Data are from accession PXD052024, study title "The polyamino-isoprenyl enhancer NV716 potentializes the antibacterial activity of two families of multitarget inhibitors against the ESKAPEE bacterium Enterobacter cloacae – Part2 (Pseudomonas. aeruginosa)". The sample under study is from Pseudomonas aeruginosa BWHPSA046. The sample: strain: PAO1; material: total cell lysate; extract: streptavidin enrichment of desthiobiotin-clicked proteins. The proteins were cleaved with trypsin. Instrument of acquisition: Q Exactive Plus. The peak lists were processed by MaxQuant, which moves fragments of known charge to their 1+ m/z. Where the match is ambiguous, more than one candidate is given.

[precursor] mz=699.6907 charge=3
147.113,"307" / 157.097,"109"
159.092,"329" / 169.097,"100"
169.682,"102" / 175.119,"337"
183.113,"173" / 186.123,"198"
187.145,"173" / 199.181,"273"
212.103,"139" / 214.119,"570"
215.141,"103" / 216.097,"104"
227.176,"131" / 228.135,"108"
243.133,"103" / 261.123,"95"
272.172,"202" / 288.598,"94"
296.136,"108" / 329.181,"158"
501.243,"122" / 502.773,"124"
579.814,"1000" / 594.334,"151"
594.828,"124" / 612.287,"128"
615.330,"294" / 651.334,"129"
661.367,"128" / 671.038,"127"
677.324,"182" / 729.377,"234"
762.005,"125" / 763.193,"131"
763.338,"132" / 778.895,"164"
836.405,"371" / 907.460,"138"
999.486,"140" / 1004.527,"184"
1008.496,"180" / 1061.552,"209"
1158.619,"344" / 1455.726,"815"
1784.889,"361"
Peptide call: VNVIDTPGH[+57.0215]VDFTIEVER, probability 70%
Measured neutral mass: 2096.050 Da
Peak labels:
m/z 175.119: y1 +R
m/z 1008.496: y8
m/z 651.334: y10++ +H[+57.0215]V
m/z 1455.726: y12 +PG
m/z 778.895: y13++ +T
m/z 836.405: y14++ +D
m/z 1784.889: y15 +I
m/z 214.119: b2 +VN
m/z 729.377: y6-NH3
m/z 186.123: a2